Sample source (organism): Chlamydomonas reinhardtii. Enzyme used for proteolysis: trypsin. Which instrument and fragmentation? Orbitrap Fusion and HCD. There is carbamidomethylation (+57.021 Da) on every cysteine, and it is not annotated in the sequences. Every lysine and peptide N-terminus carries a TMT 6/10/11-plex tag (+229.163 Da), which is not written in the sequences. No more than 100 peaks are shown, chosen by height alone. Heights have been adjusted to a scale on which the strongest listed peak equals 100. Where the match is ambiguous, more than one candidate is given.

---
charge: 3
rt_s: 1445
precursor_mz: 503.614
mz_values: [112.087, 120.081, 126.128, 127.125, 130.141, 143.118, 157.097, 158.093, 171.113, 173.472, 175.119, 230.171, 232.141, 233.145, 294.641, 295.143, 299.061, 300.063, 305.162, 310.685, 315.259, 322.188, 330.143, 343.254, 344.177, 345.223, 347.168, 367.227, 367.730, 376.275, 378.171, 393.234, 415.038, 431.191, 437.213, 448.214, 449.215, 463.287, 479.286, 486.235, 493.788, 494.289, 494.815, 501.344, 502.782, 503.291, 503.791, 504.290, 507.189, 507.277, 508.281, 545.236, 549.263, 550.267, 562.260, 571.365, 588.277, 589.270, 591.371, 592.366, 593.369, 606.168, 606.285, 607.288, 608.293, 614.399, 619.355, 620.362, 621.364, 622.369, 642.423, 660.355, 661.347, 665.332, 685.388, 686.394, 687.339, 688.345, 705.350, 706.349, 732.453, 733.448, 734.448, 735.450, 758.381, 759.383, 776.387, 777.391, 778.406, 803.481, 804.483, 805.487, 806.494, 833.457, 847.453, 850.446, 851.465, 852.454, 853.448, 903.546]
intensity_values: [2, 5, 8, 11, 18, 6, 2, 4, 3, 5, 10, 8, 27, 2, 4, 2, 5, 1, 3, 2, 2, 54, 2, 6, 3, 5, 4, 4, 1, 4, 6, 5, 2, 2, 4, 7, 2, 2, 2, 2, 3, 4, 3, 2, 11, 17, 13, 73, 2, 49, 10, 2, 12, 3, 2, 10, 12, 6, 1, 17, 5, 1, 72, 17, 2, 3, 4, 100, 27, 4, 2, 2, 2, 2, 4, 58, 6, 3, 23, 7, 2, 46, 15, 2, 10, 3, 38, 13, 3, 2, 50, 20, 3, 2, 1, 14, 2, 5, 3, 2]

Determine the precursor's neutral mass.
First m/z − 1.00728, then × 3: 1507.820 Da.

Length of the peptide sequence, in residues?
Peptide length = 12 residues.

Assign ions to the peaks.
- y1+, 175.119
- y2+, 232.141
- y3+, 347.168
- y4+, 448.214
- y5+, 549.263
- y6+, 606.285
- y7+, 705.350
- y8+, 776.387
- b1+, 393.234
- b2+, 507.277
- b3+, 620.362
- b4+, 733.448
- b5+, 804.483
- b6+, 903.546
- y1-NH3+, 158.093
- y3-NH3+, 330.143
- y4-NH3+, 431.191
- y6-H2O+, 588.277
- y6-H2O++, 294.641
- y7-H2O+, 687.339
- y7-H2O++, 344.177
- y8-H2O+, 758.381
- a2+, 479.286
- a3+, 592.366
- internal AV-CO, 143.118
- internal VG, 157.097
- internal AV, 171.113
- imm. R-NH3, 112.087
- intact tag, 230.171
- reporter, 126.128
- reporter, 127.125
- reporter, 130.141
- y2+ 13C, 233.145
- y6-H2O++ 13C, 295.143
- y4+ 13C, 449.215
- b2+ 13C, 508.281
- y5+ 13C, 550.267
- a3+ 13C, 593.369
- y6+ 13C, 607.288
- y6+ 13C2, 608.293
- b3+ 13C, 621.364
- b3+ 13C2, 622.369
- y7-H2O+ 13C, 688.345
- y7+ 13C, 706.349
- b4+ 13C, 734.448
- b4+ 13C2, 735.450
- y8-H2O+ 13C, 759.383
- y8+ 13C, 777.391
- b5+ 13C, 805.487
- b5+ 13C2, 806.494

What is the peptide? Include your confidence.
YNLLAVGTTDGR
Confidence in the match: 99%